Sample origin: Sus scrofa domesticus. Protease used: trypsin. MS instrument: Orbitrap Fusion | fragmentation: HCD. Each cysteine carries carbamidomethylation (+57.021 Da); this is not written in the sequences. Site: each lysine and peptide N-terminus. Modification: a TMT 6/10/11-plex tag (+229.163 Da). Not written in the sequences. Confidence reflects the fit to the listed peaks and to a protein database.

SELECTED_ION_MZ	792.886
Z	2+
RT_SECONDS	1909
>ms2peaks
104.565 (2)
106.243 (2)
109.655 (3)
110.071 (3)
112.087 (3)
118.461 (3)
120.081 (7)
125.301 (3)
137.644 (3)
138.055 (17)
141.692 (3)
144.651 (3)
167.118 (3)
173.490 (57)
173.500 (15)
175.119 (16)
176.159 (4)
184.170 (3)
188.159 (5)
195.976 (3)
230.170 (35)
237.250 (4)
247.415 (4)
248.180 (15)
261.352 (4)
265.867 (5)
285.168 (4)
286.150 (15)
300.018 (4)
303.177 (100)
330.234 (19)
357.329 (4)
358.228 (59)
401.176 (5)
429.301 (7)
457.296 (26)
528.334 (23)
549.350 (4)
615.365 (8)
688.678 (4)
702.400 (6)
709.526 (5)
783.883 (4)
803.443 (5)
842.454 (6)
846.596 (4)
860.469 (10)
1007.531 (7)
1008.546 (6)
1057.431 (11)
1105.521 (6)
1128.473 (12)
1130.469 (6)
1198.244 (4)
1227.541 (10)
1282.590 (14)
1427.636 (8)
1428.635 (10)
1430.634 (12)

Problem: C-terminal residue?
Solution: It is arginine (R).

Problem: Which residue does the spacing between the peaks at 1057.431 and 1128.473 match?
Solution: Observed 71.042, residue mass 71.037, matched to alanine (A).

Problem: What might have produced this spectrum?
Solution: QVASSTGFCDQR
Certainty: very strong, 99%

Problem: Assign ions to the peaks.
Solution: R-NH3 immonium at 112.087; F immonium at 120.081; y1 at 175.119; tag ion at 230.170; y2-H2O at 285.168; y2-NH3 at 286.150; y2 at 303.177; a1 at 330.234; b1 at 358.228; y3-NH3 at 401.176; a2 at 429.301; b2 at 457.296; b3 at 528.334; b4 at 615.365; b5 at 702.400; precursor-H2O(2+) at 783.883; b6 at 803.443; b7-H2O at 842.454; b7 at 860.469; b8 at 1007.531; y9 at 1057.431; y10 at 1128.473; y11 at 1227.541; b10 at 1282.590

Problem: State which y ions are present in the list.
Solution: y1, y2, y9, y10 and y11.